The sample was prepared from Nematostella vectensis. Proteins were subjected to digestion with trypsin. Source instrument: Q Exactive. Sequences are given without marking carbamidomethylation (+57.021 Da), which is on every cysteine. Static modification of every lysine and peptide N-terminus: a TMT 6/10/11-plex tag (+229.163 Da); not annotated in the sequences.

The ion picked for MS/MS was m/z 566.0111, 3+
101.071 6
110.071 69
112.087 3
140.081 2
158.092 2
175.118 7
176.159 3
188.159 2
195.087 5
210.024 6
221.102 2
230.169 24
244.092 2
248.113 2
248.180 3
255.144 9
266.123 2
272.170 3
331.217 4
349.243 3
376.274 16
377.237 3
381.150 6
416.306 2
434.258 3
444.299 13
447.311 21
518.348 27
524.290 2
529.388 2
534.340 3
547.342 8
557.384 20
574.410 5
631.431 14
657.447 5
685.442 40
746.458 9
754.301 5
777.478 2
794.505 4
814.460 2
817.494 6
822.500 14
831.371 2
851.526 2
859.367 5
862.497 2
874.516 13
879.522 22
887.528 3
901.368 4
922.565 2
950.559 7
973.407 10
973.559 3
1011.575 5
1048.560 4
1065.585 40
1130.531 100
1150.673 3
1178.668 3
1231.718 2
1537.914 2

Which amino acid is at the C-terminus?
Lysine (K)

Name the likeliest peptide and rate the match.
TLLQHGADIAAK, probability 99%

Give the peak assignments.
110.071 imm. H
685.442 b4
1065.585 b8
518.348 y3
230.169 cleaved tag
879.522 b6
447.311 y2
557.384 b3
376.274 y1
631.431 y4
822.500 b5
444.299 b2
874.516 y7
746.458 y5
950.559 b7
817.494 y6
381.150 int. HGAD
101.071 imm. Q
195.087 int. HG
657.447 a4
1011.575 y8
331.217 b1
794.505 a5
1048.560 b8-NH3
1150.673 a9
1178.668 b9
862.497 b6-NH3
266.123 int. QH
851.526 a6
244.092 int. GAD
416.306 a2
922.565 a7
529.388 a3
524.290 b8-H2O^2

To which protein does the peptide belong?
Uncharacterized protein (NEMVEDRAFT_v1g112951, A7SC57), residues 198 to 209.